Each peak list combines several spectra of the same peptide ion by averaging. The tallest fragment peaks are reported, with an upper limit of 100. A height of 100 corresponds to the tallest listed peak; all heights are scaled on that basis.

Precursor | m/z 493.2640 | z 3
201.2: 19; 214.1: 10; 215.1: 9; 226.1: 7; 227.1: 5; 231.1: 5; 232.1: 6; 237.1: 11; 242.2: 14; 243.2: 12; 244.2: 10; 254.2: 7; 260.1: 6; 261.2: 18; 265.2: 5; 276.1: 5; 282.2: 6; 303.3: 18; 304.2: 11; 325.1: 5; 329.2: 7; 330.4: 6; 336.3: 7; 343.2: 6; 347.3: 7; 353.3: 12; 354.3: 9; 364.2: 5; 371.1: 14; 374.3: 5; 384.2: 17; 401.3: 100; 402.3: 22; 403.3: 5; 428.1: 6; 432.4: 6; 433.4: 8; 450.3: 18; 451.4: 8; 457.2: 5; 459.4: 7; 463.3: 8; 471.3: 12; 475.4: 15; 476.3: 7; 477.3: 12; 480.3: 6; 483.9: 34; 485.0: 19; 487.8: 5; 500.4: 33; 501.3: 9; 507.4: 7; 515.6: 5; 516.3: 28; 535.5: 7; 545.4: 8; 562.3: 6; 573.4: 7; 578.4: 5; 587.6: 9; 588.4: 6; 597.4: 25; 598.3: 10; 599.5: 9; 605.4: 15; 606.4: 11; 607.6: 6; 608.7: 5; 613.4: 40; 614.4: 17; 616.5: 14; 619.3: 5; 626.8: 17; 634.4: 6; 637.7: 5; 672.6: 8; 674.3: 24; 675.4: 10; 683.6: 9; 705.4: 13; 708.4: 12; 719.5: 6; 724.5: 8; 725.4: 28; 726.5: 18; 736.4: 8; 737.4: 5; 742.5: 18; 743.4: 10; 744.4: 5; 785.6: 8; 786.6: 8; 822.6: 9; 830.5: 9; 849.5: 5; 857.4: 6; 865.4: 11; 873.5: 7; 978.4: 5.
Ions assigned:
mz,ion
304.2,y2
401.3,y3
201.2,y3++
500.4,y4
613.4,y5
742.5,y6
873.5,y7
477.3,b4
605.4,b5
303.3,b5++
736.4,b6
865.4,b7
433.4,b7++
384.2,y3-NH3
402.3,y3 13C
614.4,y5 13C
743.4,y6 13C
First choice: DNKL(+6)QMELVPER [98%]
Monoisotopic mass: 1476.7702 Da | Matched intensity: 32% | Protein match: DNA-directed RNA polymerase subunit beta (rpoB, P0A8V2) | Location: 234-245

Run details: Sampled organism(s): Escherichia coli. Fragmentation technique: HCD. Fragment masses are of low resolution, good to about 0.5 m/z.